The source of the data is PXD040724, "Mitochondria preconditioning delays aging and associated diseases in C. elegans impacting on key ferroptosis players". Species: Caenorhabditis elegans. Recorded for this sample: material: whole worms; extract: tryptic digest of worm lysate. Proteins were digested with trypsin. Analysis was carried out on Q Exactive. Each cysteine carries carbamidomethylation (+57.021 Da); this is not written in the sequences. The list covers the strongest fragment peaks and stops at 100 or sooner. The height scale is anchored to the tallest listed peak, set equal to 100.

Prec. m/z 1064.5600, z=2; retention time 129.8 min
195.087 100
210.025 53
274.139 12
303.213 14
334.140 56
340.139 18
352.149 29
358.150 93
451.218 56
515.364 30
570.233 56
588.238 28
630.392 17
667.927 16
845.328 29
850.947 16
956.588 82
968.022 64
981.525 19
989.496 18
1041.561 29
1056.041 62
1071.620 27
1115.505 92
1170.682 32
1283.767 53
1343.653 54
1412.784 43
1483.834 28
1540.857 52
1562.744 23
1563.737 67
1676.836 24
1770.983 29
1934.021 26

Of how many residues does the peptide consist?
The peptide has 19 residues.

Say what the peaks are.
303.21: y2 +RK
515.36: y4 +VI
630.39: y5 +D
956.59: y8 +NVL
1071.62: y9 +D
1170.68: y10 +V
1283.77: y11 +L
1483.83: y13 +AE
1540.86: y14 +G
1934.02: y17 +YTE
195.09: b2 +GH
358.15: b3 +Y
588.24: b5 +TE
845.33: b8 +GAE
340.14: b3-H2O
570.23: b5-H2O
1056.04: parent-NH3^2

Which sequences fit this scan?
GHYTEGAELVDNVLDVIRK (confidence 99%)

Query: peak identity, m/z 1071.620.
The peak at m/z 1071.620 comes from y9, that is, the last 9 residues (DNVLDVIRK), charge 1+.

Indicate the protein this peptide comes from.
Tubulin beta-2 chain (tbb-2, P52275), residues 104 to 122 (not unique: other genes encoding it, 1).

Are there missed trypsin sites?
Uncut after R18; total 1.